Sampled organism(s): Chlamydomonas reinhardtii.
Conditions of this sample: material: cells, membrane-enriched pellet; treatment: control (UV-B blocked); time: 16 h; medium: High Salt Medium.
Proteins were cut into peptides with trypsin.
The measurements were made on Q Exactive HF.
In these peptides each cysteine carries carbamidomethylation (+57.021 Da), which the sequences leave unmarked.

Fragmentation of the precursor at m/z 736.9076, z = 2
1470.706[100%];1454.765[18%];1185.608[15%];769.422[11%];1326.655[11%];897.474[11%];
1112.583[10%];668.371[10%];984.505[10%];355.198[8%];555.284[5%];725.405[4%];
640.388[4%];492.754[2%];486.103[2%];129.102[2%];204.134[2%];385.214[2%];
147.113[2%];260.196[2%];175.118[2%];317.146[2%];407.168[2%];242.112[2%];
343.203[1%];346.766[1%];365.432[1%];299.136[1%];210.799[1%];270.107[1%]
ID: [+27.9949]-RQELITQSQTLK
Estimated confidence: moderate
Alternative assignments: -
Assigned peaks: 147.11 = y1 +K, 260.20 = y2 +L, 555.28 = b4, 668.37 = b5 +I, 769.42 = b6 +T, 385.21 = b6^2, 897.47 = b7 +Q, 984.51 = b8 +S, 492.75 = b8^2, 1112.58 = b9 +Q, 129.10 = y1-H2O, 299.14 = TQS-H2O internal, 317.15 = TQS internal